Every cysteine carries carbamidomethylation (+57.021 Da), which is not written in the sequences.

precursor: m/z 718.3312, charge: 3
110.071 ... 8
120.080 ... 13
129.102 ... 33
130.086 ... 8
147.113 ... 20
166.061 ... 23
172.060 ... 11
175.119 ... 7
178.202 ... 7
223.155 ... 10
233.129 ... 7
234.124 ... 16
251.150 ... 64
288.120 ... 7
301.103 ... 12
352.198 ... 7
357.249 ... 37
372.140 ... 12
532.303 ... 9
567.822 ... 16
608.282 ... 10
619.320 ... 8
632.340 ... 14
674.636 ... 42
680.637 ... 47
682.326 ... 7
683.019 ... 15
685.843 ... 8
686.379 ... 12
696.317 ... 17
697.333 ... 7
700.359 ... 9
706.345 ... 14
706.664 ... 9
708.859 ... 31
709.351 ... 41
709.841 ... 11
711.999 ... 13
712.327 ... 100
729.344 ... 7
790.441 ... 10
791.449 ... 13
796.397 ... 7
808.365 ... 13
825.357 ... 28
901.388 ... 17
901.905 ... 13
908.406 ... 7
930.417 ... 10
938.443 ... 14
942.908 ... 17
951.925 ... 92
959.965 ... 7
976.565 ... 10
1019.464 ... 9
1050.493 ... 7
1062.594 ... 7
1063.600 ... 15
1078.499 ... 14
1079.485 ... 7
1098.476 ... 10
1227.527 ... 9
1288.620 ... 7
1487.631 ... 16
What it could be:
- IHTGEKPYECIECGNAFK (0.99)
Error: +0.0 ppm
Explained intensity: 52%
Order not fixed by the main ion series: G4-E5, P7-Y8, C13-A16
Fragment annotation:
110.071 ... 8 immonium H
120.080 ... 13 immonium F
129.102 ... 33 y1-H2O
130.086 ... 8 y1-NH3
147.113 ... 20 y1
166.061 ... 23 ?
172.060 ... 11 ?
175.119 ... 7 ?
178.202 ... 7 ?
223.155 ... 10 a2
233.129 ... 7 ?
234.124 ... 16 ?
251.150 ... 64 b2
288.120 ... 7 internal TGE
301.103 ... 12 ?
352.198 ... 7 b3
357.249 ... 37 ?
372.140 ... 12 ?
532.303 ... 9 ?
567.822 ... 16 ?
608.282 ... 10 b10²⁺
619.320 ... 8 ?
632.340 ... 14 ?
674.636 ... 42 ?
680.637 ... 47 y17³⁺
682.326 ... 7 ?
683.019 ... 15 ?
685.843 ... 8 ?
686.379 ... 12 ?
696.317 ... 17 y6
697.333 ... 7 ?
700.359 ... 9 ?
706.345 ... 14 ?
706.664 ... 9 ?
708.859 ... 31 ?
709.351 ... 41 ?
709.841 ... 11 ?
711.999 ... 13 ?
712.327 ... 100 prec-H2O³⁺
729.344 ... 7 b12²⁺
790.441 ... 10 ?
791.449 ... 13 ?
796.397 ... 7 ?
808.365 ... 13 y13²⁺
825.357 ... 28 y7
901.388 ... 17 y15²⁺
901.905 ... 13 ?
908.406 ... 7 ?
930.417 ... 10 b16²⁺
938.443 ... 14 y8
942.908 ... 17 y16-H2O²⁺
951.925 ... 92 y16²⁺
959.965 ... 7 ?
976.565 ... 10 ?
1019.464 ... 9 ?
1050.493 ... 7 ?
1062.594 ... 7 ?
1063.600 ... 15 ?
1078.499 ... 14 ?
1079.485 ... 7 ?
1098.476 ... 10 y9
1227.527 ... 9 y10
1288.620 ... 7 ?
1487.631 ... 16 y12

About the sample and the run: Fragmentation | HCD. Origin: chemical peptide synthesis.